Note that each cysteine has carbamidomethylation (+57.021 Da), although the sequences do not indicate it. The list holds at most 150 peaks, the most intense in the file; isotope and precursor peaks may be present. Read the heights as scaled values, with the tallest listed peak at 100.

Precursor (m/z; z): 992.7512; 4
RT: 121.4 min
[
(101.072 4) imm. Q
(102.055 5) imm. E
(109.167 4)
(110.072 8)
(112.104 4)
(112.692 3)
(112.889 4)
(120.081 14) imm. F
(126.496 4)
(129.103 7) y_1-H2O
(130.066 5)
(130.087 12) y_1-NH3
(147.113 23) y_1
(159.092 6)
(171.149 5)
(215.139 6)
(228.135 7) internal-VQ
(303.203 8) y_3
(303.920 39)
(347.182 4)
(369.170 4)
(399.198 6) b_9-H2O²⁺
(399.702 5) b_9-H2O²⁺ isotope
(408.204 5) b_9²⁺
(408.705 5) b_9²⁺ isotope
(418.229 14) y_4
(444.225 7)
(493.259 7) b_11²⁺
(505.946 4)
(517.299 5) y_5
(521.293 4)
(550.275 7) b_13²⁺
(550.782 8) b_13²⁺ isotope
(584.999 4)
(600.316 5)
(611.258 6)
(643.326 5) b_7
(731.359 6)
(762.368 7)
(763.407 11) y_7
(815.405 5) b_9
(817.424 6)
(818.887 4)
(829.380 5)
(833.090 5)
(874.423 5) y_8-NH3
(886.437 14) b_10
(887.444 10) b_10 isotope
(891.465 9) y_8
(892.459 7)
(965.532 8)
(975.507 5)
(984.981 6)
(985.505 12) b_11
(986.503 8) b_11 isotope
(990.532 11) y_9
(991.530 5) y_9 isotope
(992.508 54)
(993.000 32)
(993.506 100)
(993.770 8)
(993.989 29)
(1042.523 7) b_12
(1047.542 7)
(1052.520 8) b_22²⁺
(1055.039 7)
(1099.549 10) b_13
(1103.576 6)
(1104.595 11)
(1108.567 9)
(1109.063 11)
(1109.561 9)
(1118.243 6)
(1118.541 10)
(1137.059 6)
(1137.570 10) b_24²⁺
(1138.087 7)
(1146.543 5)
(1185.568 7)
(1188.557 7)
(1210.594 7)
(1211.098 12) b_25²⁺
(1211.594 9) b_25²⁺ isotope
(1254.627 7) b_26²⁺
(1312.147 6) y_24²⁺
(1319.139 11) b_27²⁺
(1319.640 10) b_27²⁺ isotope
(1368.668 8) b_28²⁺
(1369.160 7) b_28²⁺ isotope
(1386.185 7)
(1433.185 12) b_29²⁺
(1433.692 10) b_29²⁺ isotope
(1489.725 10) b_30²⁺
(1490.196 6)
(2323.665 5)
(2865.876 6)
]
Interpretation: RGTGGVDTAAVGGVFDVSN[Deamidated]ADRLGFSEVELVQM[Oxidation]VVDGVK
How sure: likely, 70%
Other candidates: none close

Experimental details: The material is from Mus musculus. Sample details: genotype: wild type; health: healthy. Cleaved with trypsin. The spectra come from Q Exactive HF-X, and fragmentation was by HCD.